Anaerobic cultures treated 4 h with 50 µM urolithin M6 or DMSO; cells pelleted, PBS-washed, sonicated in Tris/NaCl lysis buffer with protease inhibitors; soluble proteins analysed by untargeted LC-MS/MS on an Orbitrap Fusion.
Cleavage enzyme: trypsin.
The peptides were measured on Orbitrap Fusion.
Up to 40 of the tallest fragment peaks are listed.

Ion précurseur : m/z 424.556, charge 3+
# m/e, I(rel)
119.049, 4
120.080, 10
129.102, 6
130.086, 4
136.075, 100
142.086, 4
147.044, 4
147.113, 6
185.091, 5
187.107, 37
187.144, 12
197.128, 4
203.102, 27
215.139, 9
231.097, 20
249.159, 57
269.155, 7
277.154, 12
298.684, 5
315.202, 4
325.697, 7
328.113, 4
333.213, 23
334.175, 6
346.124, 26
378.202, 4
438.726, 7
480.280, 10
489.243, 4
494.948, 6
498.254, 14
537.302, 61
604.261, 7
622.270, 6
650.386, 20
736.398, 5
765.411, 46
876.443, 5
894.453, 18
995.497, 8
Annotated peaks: [(136.075, "immonium Y"), (537.302, "y4"), (249.159, "a2"), (765.411, "y6"), (203.102, "internal TE-28"), (346.124, "internal TED"), (333.213, "y2"), (650.386, "y5"), (231.097, "internal TE"), (894.453, "y7"), (498.254, "y8^2"), (277.154, "b2"), (187.144, "internal LT-28"), (120.080, "immonium F"), (480.280, "y3"), (215.139, "internal LT"), (995.497, "y8"), (604.261, "b5-18"), (325.697, "y5^2"), (438.726, "y7-18^2"), (269.155, "y4^2"), (147.113, "y1"), (334.175, "internal FK(cm)"), (622.270, "b5"), (129.102, "y1-18"), (876.443, "y7-18"), (315.202, "y2-18"), (130.086, "y1-17"), (328.113, "internal TED-18"), (378.202, "b3"), (197.128, "internal LT-18")]
Peptide call: YLTEDLGFK(cm)K
Probability: 75%
Lower-ranked matches: something unlisted, probability 25%
Measured neutral mass: 1270.646 Da